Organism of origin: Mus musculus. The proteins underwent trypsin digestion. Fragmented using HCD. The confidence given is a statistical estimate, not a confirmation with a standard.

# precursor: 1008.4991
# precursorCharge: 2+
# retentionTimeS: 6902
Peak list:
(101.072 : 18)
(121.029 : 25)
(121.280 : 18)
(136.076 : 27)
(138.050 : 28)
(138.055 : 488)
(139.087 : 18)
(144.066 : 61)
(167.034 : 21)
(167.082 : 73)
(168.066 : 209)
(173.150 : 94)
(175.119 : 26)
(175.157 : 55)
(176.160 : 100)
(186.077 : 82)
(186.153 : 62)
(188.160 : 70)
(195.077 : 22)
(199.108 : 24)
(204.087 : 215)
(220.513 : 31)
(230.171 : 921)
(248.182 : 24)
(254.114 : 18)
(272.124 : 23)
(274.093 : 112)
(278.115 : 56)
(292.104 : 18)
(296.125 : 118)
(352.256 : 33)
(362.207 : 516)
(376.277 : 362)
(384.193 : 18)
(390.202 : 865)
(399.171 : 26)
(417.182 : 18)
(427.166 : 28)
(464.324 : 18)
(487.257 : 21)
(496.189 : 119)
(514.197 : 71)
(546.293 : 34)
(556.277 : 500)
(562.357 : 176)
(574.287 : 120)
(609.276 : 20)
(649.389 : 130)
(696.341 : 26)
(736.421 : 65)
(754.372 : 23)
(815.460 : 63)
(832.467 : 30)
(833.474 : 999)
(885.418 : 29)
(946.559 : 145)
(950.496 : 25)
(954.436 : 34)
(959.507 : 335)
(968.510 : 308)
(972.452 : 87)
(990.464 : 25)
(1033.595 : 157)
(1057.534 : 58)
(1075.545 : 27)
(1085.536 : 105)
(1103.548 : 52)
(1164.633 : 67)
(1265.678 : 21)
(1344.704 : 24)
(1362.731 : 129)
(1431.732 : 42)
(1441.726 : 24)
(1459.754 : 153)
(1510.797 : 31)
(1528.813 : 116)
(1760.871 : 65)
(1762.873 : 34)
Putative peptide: [TMT6plex]-C[Carbamidomethyl]PS[Phospho]PTMSLPSSWK[TMT6plex] (very high, 99%)
PTMs: a TMT 6/10/11-plex tag on the N-terminus, carbamidomethylation on C1, phosphorylation on S3 and a TMT 6/10/11-plex tag on K13; Calculated monoisotopic mass: 2014.9663 Da; Error: +8.6 ppm; Share of listed intensity explained: 63%; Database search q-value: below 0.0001; Measured neutral mass: 2014.984 Da; Residues whose order the peaks leave open: none
Peak assignments: 199.11 [internal PT], 230.17 [intact tag], 254.11 [internal PSS-H2O], 272.12 [internal PSS], 362.21 [a1], 376.28 [y1], 390.20 [b1], 417.18 [internal PTMS], 487.26 [b2], 556.28 [b3-H3PO4], 562.36 [y2], 649.39 [y3], 736.42 [y4], 754.37 [b5-H3PO4], 815.46 [y5-H2O], 833.47 [y5], 885.42 [b6-H3PO4], 946.56 [y6], 959.51 [precursor-H3PO4^2], 972.45 [b7-H3PO4], 1033.60 [y7], 1085.54 [b8-H3PO4], 1164.63 [y8], 1265.68 [y9], 1362.73 [y10], 1528.81 [y12-H3PO4]